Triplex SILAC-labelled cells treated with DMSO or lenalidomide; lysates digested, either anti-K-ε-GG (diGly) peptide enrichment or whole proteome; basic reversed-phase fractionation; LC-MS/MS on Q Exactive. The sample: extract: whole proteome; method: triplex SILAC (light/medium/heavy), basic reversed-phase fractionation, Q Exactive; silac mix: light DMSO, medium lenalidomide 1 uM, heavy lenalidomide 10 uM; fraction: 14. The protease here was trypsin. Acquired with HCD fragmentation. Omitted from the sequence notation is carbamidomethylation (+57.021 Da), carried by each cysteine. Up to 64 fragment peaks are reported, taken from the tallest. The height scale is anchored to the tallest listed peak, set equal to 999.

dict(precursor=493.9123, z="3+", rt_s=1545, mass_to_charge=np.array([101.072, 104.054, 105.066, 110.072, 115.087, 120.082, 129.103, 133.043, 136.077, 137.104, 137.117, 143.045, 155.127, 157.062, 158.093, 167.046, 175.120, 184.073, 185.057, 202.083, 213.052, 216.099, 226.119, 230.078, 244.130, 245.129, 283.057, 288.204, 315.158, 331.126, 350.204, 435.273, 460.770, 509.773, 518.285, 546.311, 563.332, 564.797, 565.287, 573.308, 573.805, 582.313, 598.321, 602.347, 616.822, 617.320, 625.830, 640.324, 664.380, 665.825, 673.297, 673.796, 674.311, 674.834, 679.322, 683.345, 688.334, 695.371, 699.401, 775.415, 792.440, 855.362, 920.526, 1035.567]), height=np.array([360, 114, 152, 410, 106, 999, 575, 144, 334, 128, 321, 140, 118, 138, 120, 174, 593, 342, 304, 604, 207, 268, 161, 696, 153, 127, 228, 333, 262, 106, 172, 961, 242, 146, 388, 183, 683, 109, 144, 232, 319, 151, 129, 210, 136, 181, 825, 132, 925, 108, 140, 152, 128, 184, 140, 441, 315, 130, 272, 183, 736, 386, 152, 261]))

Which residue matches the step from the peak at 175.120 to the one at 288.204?
Gap of 113.084 observed, consistent with residue mass 113.084 for leucine or isoleucine (L/I).

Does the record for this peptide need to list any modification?
No modification to report.

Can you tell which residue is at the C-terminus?
It is arginine (R).

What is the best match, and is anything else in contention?
NDSQDKQTQFLR (prob. 99%)

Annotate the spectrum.
101.072 (imm(Q)), 120.082 (imm(F)), 158.093 (y1-NH3), 175.120 (y1), 202.083 (a2), 213.052 (b2-NH3), 216.099 (SQ internal), 230.078 (b2), 244.130 (DK internal), 288.204 (y2), 331.126 (DSQ internal), 435.273 (y3), 460.770 (y7 2+), 509.773 (y8-NH3 2+), 518.285 (y8 2+), 546.311 (y4-NH3), 563.332 (y4), 573.308 (y9-H2O 2+), 573.805 (y9-NH3 2+), 582.313 (y9 2+), 616.822 (y10-H2O 2+), 617.320 (y10-NH3 2+), 625.830 (y10 2+), 664.380 (y5), 674.834 (y11-NH3 2+), 683.345 (y11 2+), 775.415 (y6-NH3), 792.440 (y6), 1035.567 (y8)